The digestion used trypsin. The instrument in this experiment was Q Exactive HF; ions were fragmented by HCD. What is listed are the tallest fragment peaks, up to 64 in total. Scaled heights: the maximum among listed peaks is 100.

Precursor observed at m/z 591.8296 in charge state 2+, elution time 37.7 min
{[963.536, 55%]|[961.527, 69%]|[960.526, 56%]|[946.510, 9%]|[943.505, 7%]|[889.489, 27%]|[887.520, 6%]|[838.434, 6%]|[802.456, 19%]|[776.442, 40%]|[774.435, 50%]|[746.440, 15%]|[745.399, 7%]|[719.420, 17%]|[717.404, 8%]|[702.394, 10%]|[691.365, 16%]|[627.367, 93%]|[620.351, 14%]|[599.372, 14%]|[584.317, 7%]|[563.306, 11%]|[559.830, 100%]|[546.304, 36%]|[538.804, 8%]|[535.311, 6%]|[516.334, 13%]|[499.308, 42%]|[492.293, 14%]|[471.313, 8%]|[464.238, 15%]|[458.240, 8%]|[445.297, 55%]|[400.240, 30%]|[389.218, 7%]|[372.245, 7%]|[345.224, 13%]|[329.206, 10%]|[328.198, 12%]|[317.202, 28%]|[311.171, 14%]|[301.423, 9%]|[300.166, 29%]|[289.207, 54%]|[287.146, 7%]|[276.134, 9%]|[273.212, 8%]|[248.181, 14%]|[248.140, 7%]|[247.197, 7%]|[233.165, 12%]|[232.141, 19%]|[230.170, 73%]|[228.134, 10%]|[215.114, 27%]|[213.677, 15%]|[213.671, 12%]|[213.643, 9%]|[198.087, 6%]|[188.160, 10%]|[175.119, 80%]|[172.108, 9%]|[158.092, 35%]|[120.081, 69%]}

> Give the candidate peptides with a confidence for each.
[+229.1629]-SM[+15.9949]VQFIGR [very strong]

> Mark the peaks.
ion	m/z
imm. F	120.081
y1-17	158.092
y1	175.119
y2-17	215.114
tag ion	230.170
y2	232.141
a1	289.207
b1	317.202
y3-17	328.198
y3	345.224
QFI internal	389.218
b2-64	400.240
b2	464.238
y4	492.293
b3-64	499.308
a3	535.311
p-64(2+)	559.830
b3	563.306
y5	620.351
b4-64	627.367
b4	691.365
y6-17	702.394
y6	719.420
b5-64	774.435
y7-64	802.456
b5	838.434
b6-64	887.520

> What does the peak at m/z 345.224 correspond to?
m/z 345.224 is labelled y3, which refers to the last 3 residues (IGR), charge 1+.

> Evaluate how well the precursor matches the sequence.
m/z (calc) = 591.8288; error = +1.4 ppm.